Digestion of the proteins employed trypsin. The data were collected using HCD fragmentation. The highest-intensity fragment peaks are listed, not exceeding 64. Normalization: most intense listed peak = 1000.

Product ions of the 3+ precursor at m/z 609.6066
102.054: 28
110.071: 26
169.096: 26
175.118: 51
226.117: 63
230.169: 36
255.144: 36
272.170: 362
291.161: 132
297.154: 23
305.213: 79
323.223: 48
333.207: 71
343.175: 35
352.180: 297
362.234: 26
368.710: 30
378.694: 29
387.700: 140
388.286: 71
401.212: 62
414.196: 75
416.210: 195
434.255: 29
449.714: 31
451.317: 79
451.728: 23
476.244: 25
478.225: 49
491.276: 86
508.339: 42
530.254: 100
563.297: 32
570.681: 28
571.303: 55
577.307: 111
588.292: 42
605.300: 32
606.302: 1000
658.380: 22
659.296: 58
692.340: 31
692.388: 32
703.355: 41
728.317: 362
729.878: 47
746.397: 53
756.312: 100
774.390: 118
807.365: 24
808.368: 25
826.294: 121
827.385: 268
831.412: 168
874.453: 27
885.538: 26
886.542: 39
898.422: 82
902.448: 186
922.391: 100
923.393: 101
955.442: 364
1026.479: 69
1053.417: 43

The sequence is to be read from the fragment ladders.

The precursor is at m/z 609.6066, its charge is 3+, and its neutral mass is 1825.798 Da.

The y ladder begins at 19.018 (water plus a proton) and is read from the C-terminus:
y1 175.118: +156.100 = R
y2 272.170: +97.052 = P
y3 401.212: +129.042 = E
y4 530.254: +129.042 = E
y5 659.296: +129.042 = E
y6 826.294: +166.998 = S(+79.97)
y 1053.417: +227.123 = a gap consistent with A + R, or L/I + N, or Q + V
The gap from the last y ion to the whole peptide (MH+) is 773.39, which corresponds to a gap of unknown composition

In the b series, reading runs from the N-terminus and begins at a proton (1.007):
b1 362.234: +361.227 = G with the terminal +304.21
b2 491.276: +129.042 = E
b3 606.302: +115.026 = D
b4 703.355: +97.053 = P
b5 774.390: +71.035 = A
b6 831.412: +57.022 = G
b7 902.448: +71.036 = A

Across the two ladders, b 902.448 to the complement of y 826.294: 99.07 = V

The matching peptide is [TMTpro]-GEDPAGAVS[Phospho]EEEPR; 1825.806 Da is its calculated mass.

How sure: 99%
Explained peaks: 102.05 imm E | 169.10 int PA | 175.12 y1 | 226.12 int PAG | 255.14 y2-NH3 | 272.17 y2 | 297.15 int PAGA | 305.21 tag ion | 362.23 b1 | 401.21 y3 | 414.20 y7-H3PO4++ | 449.71 y8-H3PO4++ | 478.23 y9-H3PO4++ | 491.28 b2 | 530.25 y4 | 588.29 b3-H2O | 606.30 b3 | 659.30 y5 | 703.36 b4 | 728.32 y6-H3PO4 | 746.40 a5 | 774.39 b5 | 826.29 y6 | 827.39 y7-H3PO4 | 831.41 b6 | 874.45 a7 | 898.42 y8-H3PO4 | 902.45 b7 | 955.44 y9-H3PO4 | 1026.48 y10-H3PO4 | 1053.42 y9